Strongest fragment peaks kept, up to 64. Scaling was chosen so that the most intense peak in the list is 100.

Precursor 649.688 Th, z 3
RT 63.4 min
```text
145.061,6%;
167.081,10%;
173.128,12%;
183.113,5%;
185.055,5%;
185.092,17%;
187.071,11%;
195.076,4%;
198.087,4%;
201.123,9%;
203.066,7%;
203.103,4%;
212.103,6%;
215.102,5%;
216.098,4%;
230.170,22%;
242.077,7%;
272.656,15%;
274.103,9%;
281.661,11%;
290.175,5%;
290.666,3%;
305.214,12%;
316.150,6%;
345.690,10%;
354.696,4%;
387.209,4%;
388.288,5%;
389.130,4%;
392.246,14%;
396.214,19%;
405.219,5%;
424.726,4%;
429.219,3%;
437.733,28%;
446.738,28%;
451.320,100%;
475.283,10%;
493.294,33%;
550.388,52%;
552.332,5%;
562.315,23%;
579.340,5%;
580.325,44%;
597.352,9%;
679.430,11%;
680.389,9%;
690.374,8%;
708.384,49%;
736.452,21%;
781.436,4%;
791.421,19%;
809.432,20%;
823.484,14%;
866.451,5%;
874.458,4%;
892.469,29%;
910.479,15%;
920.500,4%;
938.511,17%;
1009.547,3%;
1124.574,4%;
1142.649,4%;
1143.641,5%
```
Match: (tmtpro)-STSQTTVDSGEVK(tmtpro), probability 99%
Modifications: a TMTpro tag on the N-terminus and a TMTpro tag on K13; Molecular formula: C69[13C]14H141N17[15N]4O31; Theoretical neutral mass: 1946.0453 Da; Explained intensity: 73%; Bond coverage: 12 of 12; Taxon: Homo sapiens; Termini: one end was not made by the enzyme
Identified fragments: y1 at 451.320, y2 at 550.388, y3 at 679.430, y4 at 736.452, y5 at 823.484, y6 at 938.511, b1 at 392.246, b2 at 493.294, b3 at 580.325, b4 at 708.384, b5 at 809.432, b6 at 910.479, b7 at 1009.547, b8 at 1124.574, y6-H2O at 920.500, b2-H2O at 475.283, b3-H2O at 562.315, b4-H2O at 690.374, b5-H2O at 791.421, b6-H2O at 892.469, a3 at 552.332, a4 at 680.389, a5 at 781.436, SG internal at 145.061, TV-CO internal at 173.128, TV-H2O internal at 183.113, DS-H2O internal at 185.055, TT-H2O internal at 185.092, GE internal at 187.071, SQ-H2O internal at 198.087, TV internal at 201.123, DS internal at 203.066, TT internal at 203.103, VD internal at 215.102, SQ internal at 216.098, SGE internal at 274.103, TVD internal at 316.150, DSGE internal at 389.130, tag ion at 305.214

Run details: The sample material stems from Homo sapiens. Cardiomyocytes were lysed in SDS, reduced, alkylated, digested with trypsin, labelled with TMTpro, pooled and split into 20 high-pH fractions. FFPE heart tissue was digested label-free. Both were run on nanoLC C18 with Orbitrap Exploris 480 DDA. Protein cleavage by trypsin. For these measurements the instrument was Orbitrap Exploris 480 and fragmentation was done by HCD.